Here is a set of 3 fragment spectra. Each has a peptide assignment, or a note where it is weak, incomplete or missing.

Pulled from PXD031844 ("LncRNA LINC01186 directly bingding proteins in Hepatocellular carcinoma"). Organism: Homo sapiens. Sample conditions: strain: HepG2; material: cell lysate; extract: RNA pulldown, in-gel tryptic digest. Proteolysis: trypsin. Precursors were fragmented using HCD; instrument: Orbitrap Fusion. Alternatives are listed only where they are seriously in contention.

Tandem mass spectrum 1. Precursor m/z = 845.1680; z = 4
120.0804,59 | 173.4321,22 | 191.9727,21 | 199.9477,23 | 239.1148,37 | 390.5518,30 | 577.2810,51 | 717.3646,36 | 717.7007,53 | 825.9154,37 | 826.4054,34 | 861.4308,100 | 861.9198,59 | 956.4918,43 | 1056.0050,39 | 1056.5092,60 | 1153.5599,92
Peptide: LSEKSVEERDSGSFVAFQNIPGSELMSSFAK at M+1 (60%)
Measured neutral mass: 3376.643 Da (M+1 peak)
Annotation: 861.4308 is b16^2, 1153.5599 is y11, 1056.5092 is y10, 120.0804 is Imm-F, 577.2810 is y11^2, 1056.0050 is b19^2, 825.9154 is b15^2

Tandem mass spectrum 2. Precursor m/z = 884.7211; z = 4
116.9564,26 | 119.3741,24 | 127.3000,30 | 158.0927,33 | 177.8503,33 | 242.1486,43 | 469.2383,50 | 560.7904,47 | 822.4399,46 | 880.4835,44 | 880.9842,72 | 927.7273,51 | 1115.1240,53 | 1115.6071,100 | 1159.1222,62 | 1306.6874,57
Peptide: AHSSPASLQLGAVSPGTLTPTGVVSGPAATPTAQ(+0.98)HLR (15%) or AHSSPASLQLGAVSPGTLTPTGVVSGPAATPTAQHLR at M+1 (15%)
The 1 Da shift has two readings: isotope or deamidation.
Measured neutral mass: 3534.855 Da
Annotation for the first candidate: 1115.6071 is y23^2, 880.9842 is y18^2, 1159.1222 is y24^2, 1306.6874 is b14, 560.7904 is b12^2, 158.0927 is y1-17

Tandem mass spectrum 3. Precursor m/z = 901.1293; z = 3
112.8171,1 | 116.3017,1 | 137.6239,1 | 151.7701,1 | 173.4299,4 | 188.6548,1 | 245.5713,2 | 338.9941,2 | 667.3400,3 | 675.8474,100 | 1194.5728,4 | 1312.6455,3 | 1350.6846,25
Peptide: no reliable match
Measured neutral mass: 2700.366 Da